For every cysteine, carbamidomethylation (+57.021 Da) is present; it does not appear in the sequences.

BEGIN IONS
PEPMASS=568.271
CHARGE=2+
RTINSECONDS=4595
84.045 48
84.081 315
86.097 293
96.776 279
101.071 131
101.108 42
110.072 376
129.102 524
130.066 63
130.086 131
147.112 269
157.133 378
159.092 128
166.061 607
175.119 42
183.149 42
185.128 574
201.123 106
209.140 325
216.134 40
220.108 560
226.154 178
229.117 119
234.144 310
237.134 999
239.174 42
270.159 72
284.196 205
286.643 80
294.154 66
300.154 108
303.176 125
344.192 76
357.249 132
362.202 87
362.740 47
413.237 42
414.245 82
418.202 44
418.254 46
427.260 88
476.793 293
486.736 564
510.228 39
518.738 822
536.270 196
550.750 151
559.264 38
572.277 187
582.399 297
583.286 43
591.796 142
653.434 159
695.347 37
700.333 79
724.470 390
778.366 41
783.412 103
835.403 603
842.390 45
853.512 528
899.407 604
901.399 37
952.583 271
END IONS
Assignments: 237.134 is b2, 518.738 is y8²⁺, 899.407 is y7, 835.403 is y7-CH4SO, 486.736 is y8-CH4SO²⁺, 129.102 is y1-H2O, 110.072 is immonium H, 209.140 is a2, 84.081 is immonium K-NH3, 234.144 is y2, 147.112 is y1, 536.270 is p-CH4SO²⁺, 130.086 is y1-NH3, 101.071 is immonium Q, 159.092 is immonium W, 362.202 is y3, 344.192 is y3-H2O, 294.154 is b3, 84.045 is immonium Q-NH3, 842.390 is y6, 101.108 is immonium K, 216.134 is y2-H2O, 510.228 is y8-NH3²⁺, 559.264 is p-H2O²⁺, 695.347 is y5
Hits:
1. VHGM[Oxidation]FWQSK - near certain, 99%
Mods: oxidation on M4; Bonds covered: 7 of 8; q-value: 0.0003; Stretches of unproven order: F5-W6
Probably co-isolated: ALVEAAPKPIK [z=2] - 185.128 is b2, 284.196 is b3, 357.249 is y3, 413.237 is b4, 582.399 is y5, 653.434 is y6, 724.470 is y7, 853.512 is y8, 952.583 is y9

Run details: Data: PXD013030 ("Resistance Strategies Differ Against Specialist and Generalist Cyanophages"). Recorded for this sample: organism: Synechococcus; treatment: cyanophage infection. Proteins were cut into peptides with trypsin. Data were collected with HCD fragmentation on Q Exactive.